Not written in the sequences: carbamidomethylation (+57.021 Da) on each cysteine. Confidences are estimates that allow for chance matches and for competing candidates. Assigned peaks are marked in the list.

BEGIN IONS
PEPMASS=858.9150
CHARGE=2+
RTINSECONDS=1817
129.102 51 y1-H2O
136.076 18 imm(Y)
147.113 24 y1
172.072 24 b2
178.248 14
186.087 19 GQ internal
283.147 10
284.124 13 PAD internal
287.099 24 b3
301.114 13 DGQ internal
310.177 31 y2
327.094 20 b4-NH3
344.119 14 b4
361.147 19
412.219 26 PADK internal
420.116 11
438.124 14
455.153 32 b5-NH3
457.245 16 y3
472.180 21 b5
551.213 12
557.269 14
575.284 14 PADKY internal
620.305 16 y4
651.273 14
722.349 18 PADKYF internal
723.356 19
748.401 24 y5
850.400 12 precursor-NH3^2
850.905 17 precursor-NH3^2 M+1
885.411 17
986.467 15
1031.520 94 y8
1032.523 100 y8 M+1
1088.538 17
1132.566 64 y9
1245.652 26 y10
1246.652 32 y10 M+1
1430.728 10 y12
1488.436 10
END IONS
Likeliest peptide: NGDGQITPADKYFYK (99%)
Molecular formula: C78H113N19O25
Calculated monoisotopic mass: 1715.8155 Da
Error: -0.0 ppm
Explained intensity: 81%
Bonds covered: 11 of 14
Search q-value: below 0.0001

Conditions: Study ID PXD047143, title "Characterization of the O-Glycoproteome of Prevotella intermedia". The biological source of the sample is Prevotella intermedia ATCC 25611 = DSM 20706. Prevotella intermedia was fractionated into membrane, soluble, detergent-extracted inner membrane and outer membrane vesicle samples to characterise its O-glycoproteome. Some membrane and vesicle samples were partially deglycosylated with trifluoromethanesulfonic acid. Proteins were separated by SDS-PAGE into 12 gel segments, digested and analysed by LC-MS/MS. Sample conditions: strain: ATCC 25611. Proteins were cut into peptides with trypsin. Instrument: Orbitrap Fusion Lumos.